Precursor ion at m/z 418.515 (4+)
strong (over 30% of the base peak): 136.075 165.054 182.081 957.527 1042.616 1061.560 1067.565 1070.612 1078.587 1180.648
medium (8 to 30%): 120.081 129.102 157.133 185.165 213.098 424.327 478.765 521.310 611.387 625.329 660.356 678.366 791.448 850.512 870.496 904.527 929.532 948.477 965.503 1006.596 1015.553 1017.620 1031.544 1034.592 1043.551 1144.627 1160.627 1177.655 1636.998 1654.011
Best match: KKVIGQLLLHTVKHG
Estimated confidence: 90%
Next best: n/a
Mods: none | Chemical formula: C77H135N23O18 | Bonds covered: 6 of 14 | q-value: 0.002 | Protein match: E3 ubiquitin-protein ligase RNF149 (RNF149, Q8NC42) | Stretches of unproven order: V3-Q6, H10-K13, H14-G15
Assigned peaks: y2 213.098; y6 678.366; y7 791.448; y8 904.527; y9 1017.620; b2(2+) 129.102; y6-H2O 660.356

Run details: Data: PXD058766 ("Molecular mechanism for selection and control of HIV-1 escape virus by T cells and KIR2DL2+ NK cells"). Species listed for the study: Homo sapiens and Human immunodeficiency virus 1. Conditions of this sample: strain: CD4.221-C*12:02; material: B lymphoblastoid cells; treatment: HIV-1 NL4-3 infection; genotype: virus wild type; time: 3 days post infection; extract: HLA class I peptides (W6/32 immunoprecipitation); fraction: odd fraction pool. The experiment did not involve protease digestion of the sample. Instrument of acquisition: Q Exactive HF.